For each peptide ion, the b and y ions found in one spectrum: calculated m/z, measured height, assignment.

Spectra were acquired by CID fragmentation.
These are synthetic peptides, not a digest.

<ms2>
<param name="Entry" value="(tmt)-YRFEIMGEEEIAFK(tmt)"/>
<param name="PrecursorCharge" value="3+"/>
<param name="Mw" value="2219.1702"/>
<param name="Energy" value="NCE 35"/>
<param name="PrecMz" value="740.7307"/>
<peak_mz>1513.719 1384.677 1255.634 1151.615 1126.592 1069.570 965.551 938.530 922.958 914.479 849.424 836.508 825.446 813.905 757.363 707.465 698.373 696.403 692.842 641.831 628.321 594.381 576.311 563.799 549.335 547.800 535.289 523.344 469.768 413.226 376.276 354.236</peak_mz>
<rel_int>4 2 3 2 2 3 7 5 9 3 53 12 4 63 100 25 5 6 25 2 32 58 3 5 3 2 5 43 3 8 22 1</rel_int>
<ann>"b10" "b9" "b8" "y8" "b7" "b6" "y6" "b5" "b13++" "y13++" "b12++" "y5" "b4" "b11++" "b10++" "y4" "y10++" "b3" "b9++" "y9++" "b8++" "y3" "y8++" "b7++" "b2" "y7++" "b6++" "y2" "b5++" "b4++" "y1" "y4++"</ann>
</ms2>

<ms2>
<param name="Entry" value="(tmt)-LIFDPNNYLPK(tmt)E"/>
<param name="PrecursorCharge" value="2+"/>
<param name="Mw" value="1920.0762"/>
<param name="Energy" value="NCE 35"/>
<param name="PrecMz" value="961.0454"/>
<peak_mz>1578.837 1465.752 1319.720 1318.684 1206.636 1203.657 1043.572 992.561 929.529 887.519 878.518 815.486 789.922 733.380 718.434 715.455 659.846 603.407 602.371 505.318 456.338 343.254</peak_mz>
<rel_int>3 5 24 7 9 75 3 3 24 32 8 2 2 2 100 11 1 25 49 2 14 10</rel_int>
<ann>"y11" "y10" "b9" "y9" "b8" "y8" "b7" "y6" "b6" "b11++" "y5" "b5" "y11++" "y10++" "b4" "y4" "y9++" "b3" "y3" "y2" "b2" "b1"</ann>
</ms2>

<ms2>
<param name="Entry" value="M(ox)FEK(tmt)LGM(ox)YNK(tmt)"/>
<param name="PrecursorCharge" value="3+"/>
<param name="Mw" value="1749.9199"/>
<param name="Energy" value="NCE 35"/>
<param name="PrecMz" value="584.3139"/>
<peak_mz>970.523 951.517 894.496 857.439 802.450 800.417 781.412 728.915 688.333 664.394 653.382 631.312 549.780 490.319 485.765 476.262 447.751 429.223 424.154 400.712 391.209 376.276 327.195 295.111</peak_mz>
<rel_int>7 8 12 49 11 30 12 29 13 53 100 35 39 72 32 19 33 11 13 21 36 52 4 10</rel_int>
<ann>"y6" "b6" "b5" "y5" "y9++" "y4" "b4" "y8++" "b9++" "y7++" "y3" "b8++" "b7++" "y2" "y6++" "b6++" "b5++" "y5++" "b3" "y4++" "b4++" "y1" "y3++" "b2"</ann>
</ms2>

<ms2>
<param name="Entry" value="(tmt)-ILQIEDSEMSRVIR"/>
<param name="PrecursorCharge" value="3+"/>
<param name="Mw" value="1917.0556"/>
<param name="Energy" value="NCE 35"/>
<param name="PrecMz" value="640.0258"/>
<peak_mz>1288.666 1157.625 1092.547 1028.583 977.520 941.551 890.488 872.479 826.524 815.937 788.412 766.403 761.445 731.870 697.481 667.840 630.405 611.298 584.397 546.777 543.373 489.263 456.338 445.747 387.271 381.226 343.254 315.706 288.203 272.190</peak_mz>
<rel_int>2 7 1 2 6 59 1 66 22 18 45 27 4 7 21 5 8 8 42 40 3 100 16 2 10 25 15 7 3 1</rel_int>
<ann>"b9" "b8" "y9" "b7" "y8" "b6" "y7" "b13++" "b5" "b12++" "y13++" "b11++" "y6" "y12++" "b4" "y11++" "y5" "y10++" "b3" "y9++" "y4" "y8++" "b2" "y7++" "y3" "y6++" "b1" "y5++" "y2" "y4++"</ann>
</ms2>

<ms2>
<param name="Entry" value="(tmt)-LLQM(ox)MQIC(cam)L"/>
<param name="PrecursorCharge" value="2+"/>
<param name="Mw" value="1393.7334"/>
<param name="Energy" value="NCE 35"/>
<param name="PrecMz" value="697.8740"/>
<peak_mz>1103.615 990.531 939.410 862.473 731.432 664.316 584.397 533.275 456.338 405.217 343.254 292.133</peak_mz>
<rel_int>95 37 5 11 11 16 100 26 53 16 32 42</rel_int>
<ann>"b7" "b6" "y7" "b5" "b4" "y5" "b3" "y4" "b2" "y3" "b1" "y2"</ann>
</ms2>

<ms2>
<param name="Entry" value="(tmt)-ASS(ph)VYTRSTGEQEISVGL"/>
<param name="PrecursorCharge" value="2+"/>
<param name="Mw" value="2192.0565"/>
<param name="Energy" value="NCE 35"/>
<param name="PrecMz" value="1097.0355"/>
<peak_mz>1818.847 1705.763 1638.833 1576.721 1539.765 1448.662 1376.702 1319.619 1275.654 1262.598 1074.518 1032.521 1031.488 1002.977 946.935 931.473 918.417 909.927 903.419 874.452 853.385 819.920 817.369 788.864 770.386 745.409 724.835 688.854 660.313 654.306 631.803 617.350 555.238 488.308 388.239</peak_mz>
<rel_int>3 3 8 7 13 20 15 3 13 5 30 100 94 70 4 16 6 87 3 5 40 9 8 6 3 18 9 1 2 2 3 4 1 3 2</rel_int>
<ann>"b14" "b13" "y15" "b12" "y14" "b11" "y13" "b10" "y12" "b9" "b7" "y10" "b17++" "b16++" "y17++" "y9" "b6" "b14++" "y16++" "y8" "b13++" "y15++" "b5" "b12++" "y14++" "y7" "b11++" "y13++" "b10++" "b4" "b9++" "y6" "b3" "y5" "b2"</ann>
</ms2>

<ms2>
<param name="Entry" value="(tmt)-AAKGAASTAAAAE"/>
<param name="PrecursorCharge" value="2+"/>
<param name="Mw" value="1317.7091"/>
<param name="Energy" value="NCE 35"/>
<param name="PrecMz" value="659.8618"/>
<peak_mz>1100.626 1029.589 958.552 887.515 819.384 786.467 762.363 699.435 691.326 628.398 620.289 586.335 557.361 550.817 533.257 515.298 500.339 479.780 474.243 444.261 432.209 393.737 372.244 361.172 350.221 301.207 290.135 219.098</peak_mz>
<rel_int>3 8 11 9 2 12 1 18 2 28 7 66 5 100 42 28 13 15 1 2 2 2 5 4 1 1 4 2</rel_int>
<ann>"b11" "b10" "b9" "b8" "y10" "b7" "y9" "b6" "y8" "b5" "y7" "b12++" "b4" "b11++" "y6" "b10++" "b3" "b9++" "y11++" "b8++" "y5" "b7++" "b2" "y4" "b6++" "b1" "y3" "y2"</ann>
</ms2>

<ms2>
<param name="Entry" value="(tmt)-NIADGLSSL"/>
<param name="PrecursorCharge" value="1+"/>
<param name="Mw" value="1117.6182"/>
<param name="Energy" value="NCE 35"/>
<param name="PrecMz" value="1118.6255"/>
<peak_mz>987.531 900.499 813.467 700.383 643.361 528.334 457.297 344.213</peak_mz>
<rel_int>16 24 38 19 100 13 13 6</rel_int>
<ann>"b8" "b7" "b6" "b5" "b4" "b3" "b2" "b1"</ann>
</ms2>

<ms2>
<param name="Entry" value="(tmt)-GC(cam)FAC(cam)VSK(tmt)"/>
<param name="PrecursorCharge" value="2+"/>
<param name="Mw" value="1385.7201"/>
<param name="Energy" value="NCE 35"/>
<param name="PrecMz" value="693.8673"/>
<peak_mz>1100.543 1011.459 940.512 924.427 825.359 793.444 722.407 665.328 594.291 562.376 463.308 447.222 376.276 287.192</peak_mz>
<rel_int>21 35 45 56 67 65 69 100 48 42 88 37 39 13</rel_int>
<ann>"y7" "b7" "y6" "b6" "b5" "y5" "y4" "b4" "b3" "y3" "y2" "b2" "y1" "b1"</ann>
</ms2>

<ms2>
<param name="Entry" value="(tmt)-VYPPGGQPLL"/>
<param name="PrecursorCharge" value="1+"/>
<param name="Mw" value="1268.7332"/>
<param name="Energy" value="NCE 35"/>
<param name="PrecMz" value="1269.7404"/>
<peak_mz>1138.646 941.509 928.509 800.450 778.446 743.429 681.393 589.355 584.340 492.302</peak_mz>
<rel_int>7 19 41 8 100 4 8 4 2 17</rel_int>
<ann>"b9" "y9" "b7" "b6" "y8" "b5" "y7" "b3" "y6" "b2"</ann>
</ms2>

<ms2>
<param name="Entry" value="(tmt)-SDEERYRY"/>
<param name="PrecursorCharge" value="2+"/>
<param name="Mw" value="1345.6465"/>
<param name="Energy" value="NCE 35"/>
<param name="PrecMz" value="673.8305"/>
<peak_mz>915.432 846.415 786.389 690.314 657.347 583.294 561.272 515.733 505.243 501.246 458.220 432.229 338.182 317.202</peak_mz>
<rel_int>10 2 4 6 15 100 10 2 2 3 4 19 1 2</rel_int>
<ann>"y6" "b5" "y5" "b4" "y4" "b7++" "b3" "y7++" "b6++" "y3" "y6++" "b2" "y2" "b1"</ann>
</ms2>

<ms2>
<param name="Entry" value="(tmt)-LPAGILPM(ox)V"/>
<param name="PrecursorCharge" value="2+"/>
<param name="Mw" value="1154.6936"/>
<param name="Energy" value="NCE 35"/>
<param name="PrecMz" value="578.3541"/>
<peak_mz>813.454 794.534 681.450 511.344 475.258 362.174 343.254 265.122</peak_mz>
<rel_int>2 100 24 1 21 91 3 1</rel_int>
<ann>"y8" "b6" "b5" "b3" "y4" "y3" "b1" "y2"</ann>
</ms2>

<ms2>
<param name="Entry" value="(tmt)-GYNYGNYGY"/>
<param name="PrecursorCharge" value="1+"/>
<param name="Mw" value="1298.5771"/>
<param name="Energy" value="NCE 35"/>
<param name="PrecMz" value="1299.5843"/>
<peak_mz>1118.510 1061.489 1013.400 898.426 850.337 784.383 736.294 727.361 564.298 450.255</peak_mz>
<rel_int>59 100 1 92 1 21 1 32 32 9</rel_int>
<ann>"b8" "b7" "y8" "b6" "y7" "b5" "y6" "b4" "b3" "b2"</ann>
</ms2>

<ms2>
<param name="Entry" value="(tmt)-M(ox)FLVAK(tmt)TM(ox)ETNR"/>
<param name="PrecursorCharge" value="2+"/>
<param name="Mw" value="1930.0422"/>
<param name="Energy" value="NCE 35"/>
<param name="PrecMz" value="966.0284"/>
<peak_mz>1756.938 1642.895 1554.851 1541.847 1412.805 1407.783 1294.699 1265.769 1195.630 1164.722 1124.593 878.973 821.951 807.464 777.929 771.427 767.335 736.427 706.906 704.395 666.288 637.358 633.388 598.319 582.864 524.274 519.252 390.210 377.206 289.162</peak_mz>
<rel_int>19 5 33 39 4 23 34 24 100 33 39 20 2 32 29 3 32 59 4 11 24 37 1 9 5 11 20 67 22 5</rel_int>
<ann>"b11" "b10" "y11" "b9" "b8" "y10" "y9" "b7" "y8" "b6" "y7" "b11++" "b10++" "b5" "y11++" "b9++" "y6" "b4" "b8++" "y10++" "y5" "b3" "b7++" "y8++" "b6++" "b2" "y4" "y3" "b1" "y2"</ann>
</ms2>